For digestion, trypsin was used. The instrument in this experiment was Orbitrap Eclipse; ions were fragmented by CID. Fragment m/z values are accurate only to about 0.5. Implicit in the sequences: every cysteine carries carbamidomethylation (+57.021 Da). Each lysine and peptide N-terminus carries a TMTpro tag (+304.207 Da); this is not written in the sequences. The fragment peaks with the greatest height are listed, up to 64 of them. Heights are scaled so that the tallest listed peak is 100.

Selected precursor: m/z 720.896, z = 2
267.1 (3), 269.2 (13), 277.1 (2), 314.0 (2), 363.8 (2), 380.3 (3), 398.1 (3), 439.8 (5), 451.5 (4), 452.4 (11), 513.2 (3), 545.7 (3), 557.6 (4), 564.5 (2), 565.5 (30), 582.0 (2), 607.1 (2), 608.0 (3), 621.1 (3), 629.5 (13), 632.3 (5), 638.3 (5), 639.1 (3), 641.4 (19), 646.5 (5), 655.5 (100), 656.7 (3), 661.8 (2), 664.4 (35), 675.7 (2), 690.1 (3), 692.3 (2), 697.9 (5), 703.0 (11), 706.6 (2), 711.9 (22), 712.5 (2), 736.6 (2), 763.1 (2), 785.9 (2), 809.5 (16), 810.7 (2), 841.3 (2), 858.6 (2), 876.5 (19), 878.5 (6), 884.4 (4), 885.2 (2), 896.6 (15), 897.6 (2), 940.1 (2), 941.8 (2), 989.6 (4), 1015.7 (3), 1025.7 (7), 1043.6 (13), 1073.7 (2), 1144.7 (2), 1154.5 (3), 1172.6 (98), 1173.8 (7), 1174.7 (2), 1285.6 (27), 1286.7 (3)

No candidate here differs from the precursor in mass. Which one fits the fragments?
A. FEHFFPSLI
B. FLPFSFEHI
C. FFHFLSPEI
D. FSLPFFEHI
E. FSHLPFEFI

Option: B; peptide: FLPFSFEHI.

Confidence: high, 99%
Interpreted peaks:
m/z 269.2: y2
m/z 632.3: y5
m/z 876.5: y7
m/z 989.6: y8
m/z 452.4: b1
m/z 565.5: b2
m/z 809.5: b4
m/z 896.6: b5
m/z 1043.6: b6
m/z 1172.6: b7
m/z 655.5: b8²⁺
m/z 380.3: y3-H2O
m/z 878.5: b5-H2O
m/z 1025.7: b6-H2O
m/z 1015.7: a6
m/z 1144.7: a7
m/z 711.9: precursor-H2O²⁺
m/z 897.6: b5+i
m/z 1173.8: b7+i